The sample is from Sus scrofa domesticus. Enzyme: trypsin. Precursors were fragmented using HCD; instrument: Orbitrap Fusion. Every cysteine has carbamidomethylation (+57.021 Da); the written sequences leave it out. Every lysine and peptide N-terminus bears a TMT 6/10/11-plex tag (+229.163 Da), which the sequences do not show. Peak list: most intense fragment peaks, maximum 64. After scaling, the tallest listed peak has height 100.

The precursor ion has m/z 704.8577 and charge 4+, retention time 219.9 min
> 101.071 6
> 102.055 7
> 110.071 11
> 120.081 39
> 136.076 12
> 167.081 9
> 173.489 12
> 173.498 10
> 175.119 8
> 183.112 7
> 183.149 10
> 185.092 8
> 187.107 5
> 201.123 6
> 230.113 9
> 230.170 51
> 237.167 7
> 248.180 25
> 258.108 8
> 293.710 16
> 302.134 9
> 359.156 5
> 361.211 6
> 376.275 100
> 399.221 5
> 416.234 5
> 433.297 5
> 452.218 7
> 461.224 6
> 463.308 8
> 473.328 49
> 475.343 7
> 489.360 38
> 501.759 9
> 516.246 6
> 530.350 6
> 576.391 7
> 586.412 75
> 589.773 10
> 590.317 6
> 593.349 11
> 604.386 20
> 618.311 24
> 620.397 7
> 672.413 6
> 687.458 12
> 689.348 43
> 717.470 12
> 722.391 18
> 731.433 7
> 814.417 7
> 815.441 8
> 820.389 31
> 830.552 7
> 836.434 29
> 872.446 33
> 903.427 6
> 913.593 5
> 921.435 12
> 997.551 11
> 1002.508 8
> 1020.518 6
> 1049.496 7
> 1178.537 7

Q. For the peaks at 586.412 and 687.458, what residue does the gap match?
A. The residue matching the gap of 101.046 is threonine (T), residue mass 101.048.

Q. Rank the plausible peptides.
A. MQEAMTQEVSDVFSDTTTPIK
Match confidence: confident, 99%

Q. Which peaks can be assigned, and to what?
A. y1 (376.275) | y3 (586.412) | whole tag (230.170) | b4 (689.348) | immonium F (120.081) | y2 (489.360) | b5 (820.389) | b3 (618.311) | y3++ (293.710) | b6 (921.435) | y4 (687.458) | internal-TQ (230.113) | internal-VSD (302.134) | internal-QE (258.108) | b8 (1178.537) | b7 (1049.496) | immonium E (102.055) | immonium Q (101.071) | b1 (361.211) | b6-H2O (903.427) | a3 (590.317) | internal-VS (187.107) | internal-TQE (359.156)